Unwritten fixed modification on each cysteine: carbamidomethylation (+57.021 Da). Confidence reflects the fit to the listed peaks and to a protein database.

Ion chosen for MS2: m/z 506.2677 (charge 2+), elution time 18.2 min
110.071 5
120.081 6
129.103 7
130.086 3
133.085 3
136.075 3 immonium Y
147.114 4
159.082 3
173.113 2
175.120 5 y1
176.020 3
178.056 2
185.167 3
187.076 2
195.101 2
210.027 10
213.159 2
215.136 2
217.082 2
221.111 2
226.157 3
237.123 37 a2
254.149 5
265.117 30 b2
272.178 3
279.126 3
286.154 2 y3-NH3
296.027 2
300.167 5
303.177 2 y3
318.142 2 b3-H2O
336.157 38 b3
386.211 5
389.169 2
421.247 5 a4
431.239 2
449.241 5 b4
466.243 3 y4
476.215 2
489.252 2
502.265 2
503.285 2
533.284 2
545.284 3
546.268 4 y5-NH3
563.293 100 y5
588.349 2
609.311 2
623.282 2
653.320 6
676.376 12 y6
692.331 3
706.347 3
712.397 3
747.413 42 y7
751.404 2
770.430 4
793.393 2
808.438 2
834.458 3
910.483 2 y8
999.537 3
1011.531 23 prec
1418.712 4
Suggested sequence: TYAIPYGAR (very strong)
PTMs: none
Chemical formula: C47H70N12O13
Share of listed intensity explained: 68%
Backbone bonds with an ion: 7 of 8
From protein: DNA-directed RNA polymerase subunit beta' (rpoC, Q6HPR5)
Location: 1000-1008
Organism: Bacillus thuringiensis

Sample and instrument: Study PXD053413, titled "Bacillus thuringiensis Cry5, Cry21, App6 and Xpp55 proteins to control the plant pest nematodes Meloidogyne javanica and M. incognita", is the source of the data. The sample derives from Bacillus thuringiensis. Protein (10 µg) reduced with DTT, alkylated with iodoacetamide, trypsin digested; nanoLC on C18 (7–40% acetonitrile, 20 min) with data-dependent acquisition on a TripleTOF 6600plus. The protease used was trypsin. Instrument used: TripleTOF 6600.